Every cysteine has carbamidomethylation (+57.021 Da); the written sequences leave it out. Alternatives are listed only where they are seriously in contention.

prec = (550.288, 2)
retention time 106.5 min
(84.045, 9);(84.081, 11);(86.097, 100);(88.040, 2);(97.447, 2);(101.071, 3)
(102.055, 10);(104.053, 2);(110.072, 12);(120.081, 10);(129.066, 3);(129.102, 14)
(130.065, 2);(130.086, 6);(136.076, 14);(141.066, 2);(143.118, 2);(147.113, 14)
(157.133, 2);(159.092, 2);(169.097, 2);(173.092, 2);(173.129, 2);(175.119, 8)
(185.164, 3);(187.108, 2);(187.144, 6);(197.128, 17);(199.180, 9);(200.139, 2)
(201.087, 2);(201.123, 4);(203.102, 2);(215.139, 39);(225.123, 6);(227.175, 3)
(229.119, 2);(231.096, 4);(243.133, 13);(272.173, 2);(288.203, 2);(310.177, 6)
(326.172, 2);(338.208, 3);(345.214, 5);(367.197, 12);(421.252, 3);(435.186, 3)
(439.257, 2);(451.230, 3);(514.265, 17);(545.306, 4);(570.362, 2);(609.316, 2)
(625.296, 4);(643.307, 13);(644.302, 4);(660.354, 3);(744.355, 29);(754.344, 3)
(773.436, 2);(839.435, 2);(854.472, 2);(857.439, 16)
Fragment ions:
86.10 L/I immonium
215.14 a2
744.36 y6
514.27 y4
857.44 y7
147.11 y1
136.08 Y immonium
129.10 y1-H2O
643.31 y5
243.13 b2
367.20 y3
84.08 K-NH3 immonium
102.06 a1
120.08 F immonium
199.18 internal LL-CO
84.05 E-H2O immonium
225.12 b2-H2O
310.18 y2
130.09 y1-NH3
625.30 y5-H2O
231.10 internal TE
435.19 internal TEFG
338.21 b3-H2O
227.18 internal LL
839.44 y7-H2O
439.26 b4-H2O
203.10 internal TE-CO
Possible sequences:
1. ELLTEFGYK (prob. 99%)
Chemical formula: C52H78N10O16
Calculated mass: 1098.5597 Da
Matched intensity: 75%
Bond coverage: 7 of 8
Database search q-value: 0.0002
Measured neutral mass: 1098.561 Da
Order not fixed by the main ion series: E1-L2

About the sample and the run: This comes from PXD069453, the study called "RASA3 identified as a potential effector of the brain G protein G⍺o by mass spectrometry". This sample is of Mus musculus origin. Sample details: material: whole brain lysate immunoprecipitate; treatment: control IgG IP; extract: gel plug in-gel tryptic digest. Proteins were proteolysed with trypsin. Instrument: Q Exactive Plus, HCD.